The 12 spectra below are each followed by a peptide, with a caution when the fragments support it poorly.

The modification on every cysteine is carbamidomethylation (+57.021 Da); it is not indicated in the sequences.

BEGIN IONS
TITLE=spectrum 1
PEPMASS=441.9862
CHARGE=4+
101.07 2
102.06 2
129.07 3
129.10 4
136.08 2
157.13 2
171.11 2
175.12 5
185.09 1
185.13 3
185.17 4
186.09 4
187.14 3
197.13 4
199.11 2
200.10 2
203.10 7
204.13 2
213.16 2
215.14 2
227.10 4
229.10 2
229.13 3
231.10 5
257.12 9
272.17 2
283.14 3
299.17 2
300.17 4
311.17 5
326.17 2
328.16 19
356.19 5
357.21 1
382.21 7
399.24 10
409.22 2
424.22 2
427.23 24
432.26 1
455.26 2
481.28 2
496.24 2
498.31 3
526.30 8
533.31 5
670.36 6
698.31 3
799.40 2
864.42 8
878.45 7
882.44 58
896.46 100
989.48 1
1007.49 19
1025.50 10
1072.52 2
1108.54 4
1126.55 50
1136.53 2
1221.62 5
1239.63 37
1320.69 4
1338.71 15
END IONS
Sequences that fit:
1. AGGAAVVITEPEHTKER (0.99)
Assigned peaks:
ion	m/z
a(2)	101.07
immonium E	102.06
b(2)	129.07
internal AV	171.11
y(1)	175.12
internal VI-CO	185.17
b(3)	186.09
internal IT-CO	187.14
internal IT-H2O	197.13
internal EP-CO	199.11
internal GAA	200.10
internal TE-CO	203.10
internal VI	213.16
internal IT	215.14
internal EP	227.10
a(4)	229.13
internal TE	231.10
b(4)	257.12
internal GAAV	299.17
a(5)	300.17
b(5)	328.16
a(6)	399.24
b(6)-H2O	409.22
b(6)	427.23
y(3)	432.26
a(7)	498.31
b(7)	526.30
y(4)	533.31
y(5)	670.36
y(6)	799.40
y(7)-H2O	878.45
y(7)	896.46
y(8)-H2O	1007.49
y(8)	1025.50
y(9)-H2O	1108.54
y(9)	1126.55
y(10)-H2O	1221.62
y(10)	1239.63
y(11)-H2O	1320.69
y(11)	1338.71

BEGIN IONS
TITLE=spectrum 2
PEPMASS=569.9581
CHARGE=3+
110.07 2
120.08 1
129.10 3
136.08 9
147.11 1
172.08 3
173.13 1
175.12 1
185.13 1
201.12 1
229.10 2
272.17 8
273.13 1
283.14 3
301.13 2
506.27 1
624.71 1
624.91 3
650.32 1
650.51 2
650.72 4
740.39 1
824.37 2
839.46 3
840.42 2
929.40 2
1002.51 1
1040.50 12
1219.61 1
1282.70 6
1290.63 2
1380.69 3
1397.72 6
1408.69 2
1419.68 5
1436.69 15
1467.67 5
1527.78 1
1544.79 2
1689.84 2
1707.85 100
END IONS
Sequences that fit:
1. YFDTAVSRPGRGEPR (0.90)
Assigned peaks:
ion	m/z
immonium F	120.08
immonium Y	136.08
y(1)	175.12
y(2)	272.17
a(2)	283.14
y(9)^2	506.27
y(12)	1282.70
y(13)-NH3	1380.69
y(13)	1397.72
a(13)	1408.69
b(13)	1436.69
y(14)	1544.79
prec	1707.85

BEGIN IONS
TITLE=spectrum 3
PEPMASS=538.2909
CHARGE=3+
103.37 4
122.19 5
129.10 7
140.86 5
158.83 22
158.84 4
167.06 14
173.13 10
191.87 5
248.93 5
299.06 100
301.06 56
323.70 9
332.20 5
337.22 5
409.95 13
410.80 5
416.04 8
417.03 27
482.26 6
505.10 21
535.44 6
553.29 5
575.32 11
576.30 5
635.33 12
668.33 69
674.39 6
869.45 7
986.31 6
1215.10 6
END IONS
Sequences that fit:
1. ALKDFVASIDATYAK (0.90)
Assigned peaks:
ion	m/z
y(1)-H2O	129.10
y(4)	482.26
y(5)	553.29
b(5)	575.32
y(6)	668.33
b(6)	674.39

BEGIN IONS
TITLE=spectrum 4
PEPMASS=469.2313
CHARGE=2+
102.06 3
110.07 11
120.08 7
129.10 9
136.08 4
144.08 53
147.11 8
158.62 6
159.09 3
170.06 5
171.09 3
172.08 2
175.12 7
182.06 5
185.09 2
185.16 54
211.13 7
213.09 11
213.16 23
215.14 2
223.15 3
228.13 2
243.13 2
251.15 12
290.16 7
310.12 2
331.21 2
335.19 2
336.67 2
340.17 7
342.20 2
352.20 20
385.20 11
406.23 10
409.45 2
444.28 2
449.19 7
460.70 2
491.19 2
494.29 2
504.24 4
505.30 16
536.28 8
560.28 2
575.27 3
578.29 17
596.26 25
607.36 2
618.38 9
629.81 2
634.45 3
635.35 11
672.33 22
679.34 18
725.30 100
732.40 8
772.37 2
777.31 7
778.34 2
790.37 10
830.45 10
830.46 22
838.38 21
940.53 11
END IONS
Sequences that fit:
1. VLEFNCR (0.99)
Assigned peaks:
ion	m/z
immonium E	102.06
immonium F	120.08
y(1)	175.12
a(2)	185.16
b(2)	213.16
b(3)	342.20
y(3)	449.19
internal LEFN	504.24
y(4)	596.26
y(5)	725.30
y(6)	838.38

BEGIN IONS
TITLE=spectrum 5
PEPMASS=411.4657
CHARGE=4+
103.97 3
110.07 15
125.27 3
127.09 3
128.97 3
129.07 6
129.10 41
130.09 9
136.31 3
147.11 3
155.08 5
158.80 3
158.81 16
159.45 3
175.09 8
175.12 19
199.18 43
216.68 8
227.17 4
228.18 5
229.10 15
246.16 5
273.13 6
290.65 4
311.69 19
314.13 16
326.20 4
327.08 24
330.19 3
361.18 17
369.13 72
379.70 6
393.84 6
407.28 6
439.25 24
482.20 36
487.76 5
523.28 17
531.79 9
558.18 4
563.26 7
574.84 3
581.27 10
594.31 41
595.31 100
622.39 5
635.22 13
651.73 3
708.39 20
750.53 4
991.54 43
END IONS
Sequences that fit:
1. HSEQVANGPTPPPRR (0.90)
Assigned peaks:
ion	m/z
immonium H	110.07
y(1)	175.12
y(5)^2	311.69
y(8)^2	439.25
b(4)	482.20
y(9)-NH3^2	487.76
y(10)-NH3^2	523.28
y(10)^2	531.79
b(5)-H2O	563.26
b(5)	581.27
y(5)	622.39
y(9)	991.54

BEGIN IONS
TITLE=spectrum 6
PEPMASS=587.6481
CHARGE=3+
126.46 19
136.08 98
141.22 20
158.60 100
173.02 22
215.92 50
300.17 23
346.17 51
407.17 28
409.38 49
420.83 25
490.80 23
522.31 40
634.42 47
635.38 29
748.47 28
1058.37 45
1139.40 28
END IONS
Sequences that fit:
1. NEQRENELIISFLR (0.60)
Assigned peaks:
ion	m/z
y(4)	522.31
y(5)	635.38
y(6)	748.47

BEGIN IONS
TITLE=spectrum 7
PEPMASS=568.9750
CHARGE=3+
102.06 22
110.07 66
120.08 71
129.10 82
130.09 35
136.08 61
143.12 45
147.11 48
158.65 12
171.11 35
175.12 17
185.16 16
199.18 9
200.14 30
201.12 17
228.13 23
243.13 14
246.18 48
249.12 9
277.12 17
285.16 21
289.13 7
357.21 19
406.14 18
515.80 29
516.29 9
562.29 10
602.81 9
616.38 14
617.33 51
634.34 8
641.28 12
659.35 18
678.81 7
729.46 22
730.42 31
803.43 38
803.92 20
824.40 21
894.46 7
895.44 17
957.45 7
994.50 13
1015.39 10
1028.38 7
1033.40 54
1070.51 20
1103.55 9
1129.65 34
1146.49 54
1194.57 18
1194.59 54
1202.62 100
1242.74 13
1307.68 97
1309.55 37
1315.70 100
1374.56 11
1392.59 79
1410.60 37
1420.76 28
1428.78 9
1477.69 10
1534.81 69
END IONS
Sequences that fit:
1. VANIIAEVAKNEFMR (0.99)
Assigned peaks:
ion	m/z
immonium E	102.06
immonium F	120.08
a(2)	143.12
b(2)	171.11
y(1)	175.12
b(3)	285.16
y(2)-NH3	289.13
y(9)^2	562.29
y(14)^2	803.43
y(6)	824.40
y(7)	895.44
y(8)	994.50
y(10)	1194.59
y(11)	1307.68
y(12)	1420.76
y(13)	1534.81

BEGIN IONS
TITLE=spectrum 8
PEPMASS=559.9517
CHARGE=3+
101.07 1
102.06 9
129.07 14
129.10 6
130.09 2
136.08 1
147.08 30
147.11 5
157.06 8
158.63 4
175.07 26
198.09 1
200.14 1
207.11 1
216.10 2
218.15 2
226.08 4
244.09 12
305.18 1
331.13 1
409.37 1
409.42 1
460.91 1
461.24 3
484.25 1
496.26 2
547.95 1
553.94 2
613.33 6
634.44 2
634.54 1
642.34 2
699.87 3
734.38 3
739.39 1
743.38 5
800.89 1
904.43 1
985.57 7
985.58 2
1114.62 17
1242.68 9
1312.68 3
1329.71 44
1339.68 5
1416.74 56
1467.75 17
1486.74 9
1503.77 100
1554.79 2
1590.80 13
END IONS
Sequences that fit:
1. SSSSSQESLNRPLSAK (0.99)
Assigned peaks:
ion	m/z
immonium Q	101.07
immonium E	102.06
y(1)-H2O	129.10
y(1)-NH3	130.09
a(2)	147.08
y(1)	147.11
b(2)-H2O	157.06
b(2)	175.07
internal SQ-H2O	198.09
y(2)-H2O	200.14
internal SQ	216.10
y(2)	218.15
b(3)-H2O	244.09
y(3)	305.18
b(4)-H2O	331.13
prec-H2O^3	553.94
y(11)-NH3^2	613.33
y(13)-H2O^2	699.87
y(14)-H2O^2	743.38
y(9)	985.58
y(10)	1114.62
y(11)	1242.68
y(12)-NH3	1312.68
y(12)	1329.71
y(13)	1416.74
y(14)-NH3	1486.74
y(14)	1503.77
y(15)	1590.80

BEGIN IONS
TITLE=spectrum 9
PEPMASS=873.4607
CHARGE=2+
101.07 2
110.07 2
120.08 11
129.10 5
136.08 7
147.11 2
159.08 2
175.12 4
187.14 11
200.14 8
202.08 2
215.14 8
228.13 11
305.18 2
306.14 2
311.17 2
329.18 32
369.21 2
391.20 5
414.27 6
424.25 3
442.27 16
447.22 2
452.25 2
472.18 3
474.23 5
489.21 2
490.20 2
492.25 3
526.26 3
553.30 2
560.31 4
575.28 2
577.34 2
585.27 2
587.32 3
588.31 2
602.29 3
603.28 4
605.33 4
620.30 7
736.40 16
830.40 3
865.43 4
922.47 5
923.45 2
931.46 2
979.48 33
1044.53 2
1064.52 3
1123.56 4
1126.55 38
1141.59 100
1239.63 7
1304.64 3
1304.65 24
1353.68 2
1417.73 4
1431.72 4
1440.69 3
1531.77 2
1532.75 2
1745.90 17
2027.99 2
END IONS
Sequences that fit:
1. TINLYPLTNYTFGTK (0.99)
Assigned peaks:
ion	m/z
immonium F	120.08
y(1)-H2O	129.10
immonium Y	136.08
y(1)	147.11
internal GT	159.08
a(2)	187.14
internal IN-CO	200.14
b(2)	215.14
internal IN	228.13
y(3)	305.18
internal TFG	306.14
b(3)-H2O	311.17
b(3)	329.18
internal NLY	391.20
a(4)	414.27
b(4)-H2O	424.25
b(4)	442.27
y(4)	452.25
internal LTNY	492.25
y(5)	553.30
b(5)-H2O	587.32
b(5)	605.33
y(7)	830.40
y(8)	931.46
y(9)	1044.53
y(10)	1141.59
y(11)	1304.65
y(12)	1417.73
y(13)	1531.77
prec	1745.90

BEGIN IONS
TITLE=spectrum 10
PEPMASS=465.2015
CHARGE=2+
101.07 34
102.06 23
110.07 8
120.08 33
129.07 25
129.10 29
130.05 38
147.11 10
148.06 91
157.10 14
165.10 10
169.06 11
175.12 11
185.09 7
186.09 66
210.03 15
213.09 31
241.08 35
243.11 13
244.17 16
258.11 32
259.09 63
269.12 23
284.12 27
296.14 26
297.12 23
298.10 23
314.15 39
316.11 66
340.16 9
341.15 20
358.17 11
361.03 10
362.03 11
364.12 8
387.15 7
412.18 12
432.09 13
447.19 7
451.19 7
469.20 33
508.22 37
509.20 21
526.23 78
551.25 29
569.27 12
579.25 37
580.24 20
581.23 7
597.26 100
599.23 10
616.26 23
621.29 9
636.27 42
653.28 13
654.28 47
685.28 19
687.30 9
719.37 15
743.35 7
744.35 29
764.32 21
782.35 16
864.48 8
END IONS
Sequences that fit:
1. QGGAPDAGQE (0.99)
Assigned peaks:
ion	m/z
a(1)	101.07
immonium E	102.06
internal GA	129.07
y(1)-H2O	130.05
y(1)	148.06
b(2)-NH3	169.06
internal PD-CO	185.09
b(2)	186.09
internal PD	213.09
b(3)	243.11
y(2)-H2O	258.11
y(2)-NH3	259.09
internal APD	284.12
b(4)-H2O	296.14
b(4)-NH3	297.12
b(4)	314.15
y(3)-NH3	316.11
internal GAPD	341.15
y(4)-NH3	387.15
internal PDAGQ	469.20
b(6)-H2O	508.22
b(6)-NH3	509.20
b(6)	526.23
a(7)	569.27
b(7)-H2O	579.25
b(7)-NH3	580.24
b(7)	597.26
y(6)-NH3	599.23
y(6)	616.26
b(8)-H2O	636.27
b(8)	654.28
y(7)	687.30
b(9)	782.35

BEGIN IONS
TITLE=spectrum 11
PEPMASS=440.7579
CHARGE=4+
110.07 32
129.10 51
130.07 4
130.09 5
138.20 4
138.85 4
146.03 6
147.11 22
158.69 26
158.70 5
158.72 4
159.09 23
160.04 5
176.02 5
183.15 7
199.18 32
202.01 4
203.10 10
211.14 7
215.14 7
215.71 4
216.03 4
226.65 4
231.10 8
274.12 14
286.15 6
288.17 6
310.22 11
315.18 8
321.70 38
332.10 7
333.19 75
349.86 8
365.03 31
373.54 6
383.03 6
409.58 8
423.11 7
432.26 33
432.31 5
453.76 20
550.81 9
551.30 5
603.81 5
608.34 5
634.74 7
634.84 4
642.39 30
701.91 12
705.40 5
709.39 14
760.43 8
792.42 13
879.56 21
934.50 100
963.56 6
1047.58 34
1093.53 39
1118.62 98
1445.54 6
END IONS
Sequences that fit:
1. GVLGTITAVVKTEGRMK (0.60)
Assigned peaks:
ion	m/z
a(2)	129.10
y(1)-NH3	130.09
y(1)	147.11
y(9)^3	349.86
y(10)^3	373.54
y(10)-H2O^2	550.81
y(10)-NH3^2	551.30
b(7)	642.39
y(9)	1047.58
y(10)	1118.62

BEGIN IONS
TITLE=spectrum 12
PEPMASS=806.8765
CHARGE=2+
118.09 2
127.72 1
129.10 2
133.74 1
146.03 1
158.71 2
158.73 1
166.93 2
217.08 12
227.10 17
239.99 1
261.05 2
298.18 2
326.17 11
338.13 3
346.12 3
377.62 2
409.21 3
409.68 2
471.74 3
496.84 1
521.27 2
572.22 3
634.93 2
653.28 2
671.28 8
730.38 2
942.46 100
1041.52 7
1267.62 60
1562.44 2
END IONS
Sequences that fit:
1. SEEPEVPDQEGLQR (0.90)
Assigned peaks:
ion	m/z
b(2)	217.08
internal EP	227.10
internal PEV	326.17
b(3)	346.12
y(8)^2	471.74
y(9)^2	521.27
b(5)	572.22
b(6)-H2O	653.28
b(6)	671.28
y(6)	730.38
y(8)	942.46
y(9)	1041.52
y(11)	1267.62

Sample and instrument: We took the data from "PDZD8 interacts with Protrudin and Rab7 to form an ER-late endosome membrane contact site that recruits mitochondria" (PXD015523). Species of origin: Homo sapiens. Proteins were cut into peptides with trypsin. MS/MS acquired on Q Exactive Plus. Note that fragments of known charge are reported as if singly charged.